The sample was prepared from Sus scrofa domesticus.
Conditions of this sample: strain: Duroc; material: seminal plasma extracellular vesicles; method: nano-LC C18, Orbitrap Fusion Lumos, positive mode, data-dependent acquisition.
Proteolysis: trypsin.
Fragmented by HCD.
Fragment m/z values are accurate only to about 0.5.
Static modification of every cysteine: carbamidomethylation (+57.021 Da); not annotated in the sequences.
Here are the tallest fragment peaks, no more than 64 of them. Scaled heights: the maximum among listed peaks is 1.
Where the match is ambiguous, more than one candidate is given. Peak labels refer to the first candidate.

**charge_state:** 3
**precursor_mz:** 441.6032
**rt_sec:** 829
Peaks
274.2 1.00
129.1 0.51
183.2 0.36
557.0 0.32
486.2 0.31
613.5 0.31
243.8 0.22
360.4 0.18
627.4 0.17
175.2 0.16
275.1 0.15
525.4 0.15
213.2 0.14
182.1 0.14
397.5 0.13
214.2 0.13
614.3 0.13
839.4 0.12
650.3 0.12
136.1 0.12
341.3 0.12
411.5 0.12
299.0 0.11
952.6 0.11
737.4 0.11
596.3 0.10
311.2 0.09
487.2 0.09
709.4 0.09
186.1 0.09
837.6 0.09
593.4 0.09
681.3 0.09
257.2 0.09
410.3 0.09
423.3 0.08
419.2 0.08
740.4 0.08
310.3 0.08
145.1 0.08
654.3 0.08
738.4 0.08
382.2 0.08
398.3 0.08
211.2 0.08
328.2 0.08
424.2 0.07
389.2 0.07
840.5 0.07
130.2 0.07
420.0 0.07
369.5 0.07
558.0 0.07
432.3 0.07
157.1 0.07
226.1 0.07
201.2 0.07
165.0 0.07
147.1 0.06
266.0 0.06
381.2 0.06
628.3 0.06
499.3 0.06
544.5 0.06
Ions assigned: 157.1 y(1)-H2O; 175.2 y(1); 183.2 a(2); 211.2 b(2); 243.8 y(4) 2+; 257.2 y(2)-NH3; 274.2 y(2); 299.0 b(5) 2+ or y(5)-H2O 2+; 311.2 a(3); 389.2 y(3); 410.3 b(7)-H2O 2+; 419.2 b(7) 2+; 486.2 y(4); 487.2 y(4) M+1; 525.4 b(9) 2+; 557.0 y(9) 2+; 596.3 b(5); 613.5 y(10) 2+; 709.4 b(6); 837.6 b(7)
Possible identities:
1. PIQRTIKPDVR [0.99]
PTMs: none; Chemical formula: C58H103N19O16; Theoretical neutral mass: 1321.7830 Da; Precursor mass error: +3.6 ppm; Bonds covered: 8 of 10; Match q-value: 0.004; Observed mass: 1321.788 Da; Peptide ends: one end was not made by the enzyme